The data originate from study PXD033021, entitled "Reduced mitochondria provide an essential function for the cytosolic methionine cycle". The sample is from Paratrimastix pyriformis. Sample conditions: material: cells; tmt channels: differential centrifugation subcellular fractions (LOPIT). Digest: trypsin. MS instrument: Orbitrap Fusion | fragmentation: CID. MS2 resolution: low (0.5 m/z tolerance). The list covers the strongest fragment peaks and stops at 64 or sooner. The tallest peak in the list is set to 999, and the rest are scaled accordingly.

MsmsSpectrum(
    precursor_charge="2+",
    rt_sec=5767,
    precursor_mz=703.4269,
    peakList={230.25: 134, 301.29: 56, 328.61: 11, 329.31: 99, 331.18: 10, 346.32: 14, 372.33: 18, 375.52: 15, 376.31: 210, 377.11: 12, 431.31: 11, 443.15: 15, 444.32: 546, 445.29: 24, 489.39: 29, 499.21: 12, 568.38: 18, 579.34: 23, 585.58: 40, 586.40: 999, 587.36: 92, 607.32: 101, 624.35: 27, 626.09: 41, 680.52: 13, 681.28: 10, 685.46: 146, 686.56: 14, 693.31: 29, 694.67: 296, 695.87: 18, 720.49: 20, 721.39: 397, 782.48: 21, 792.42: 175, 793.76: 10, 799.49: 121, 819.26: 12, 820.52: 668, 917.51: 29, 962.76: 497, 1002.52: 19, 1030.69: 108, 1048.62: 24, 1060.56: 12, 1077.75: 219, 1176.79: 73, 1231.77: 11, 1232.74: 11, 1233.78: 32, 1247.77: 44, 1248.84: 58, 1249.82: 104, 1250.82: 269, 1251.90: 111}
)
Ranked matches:
#1 (+229.16)-VDYNVPLK(+229.16) (secure, 99%)
Mods: a TMT 6/10/11-plex tag on the N-terminus and a TMT 6/10/11-plex tag on K8; Molecular formula: C60[13C]8H110N12[15N]2O17; Mass error: +0.7 ppm; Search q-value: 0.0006; Protein match: Phosphoglycerate kinase (PGK, A0SNX2); Residues: 20-27; Species: Paratrimastix pyriformis
Annotated peaks:
| m/z | ion |
|---|---|
| 376.31 | y1 |
| 489.39 | y2 |
| 586.40 | y3 |
| 685.46 | y4 |
| 799.49 | y5 |
| 962.76 | y6 |
| 1077.75 | y7 |
| 329.31 | b1 |
| 444.32 | b2 |
| 607.32 | b3 |
| 721.39 | b4 |
| 820.52 | b5 |
| 917.51 | b6 |
| 1030.69 | b7 |
| 782.48 | y5-NH3 |
| 301.29 | a1 |
| 579.34 | a3 |
| 693.31 | a4 |
| 792.42 | a5 |
| 694.67 | prec-H2O(2+) |
| 445.29 | b2 13C |
| 587.36 | y3 13C |
| 686.56 | y4 13C |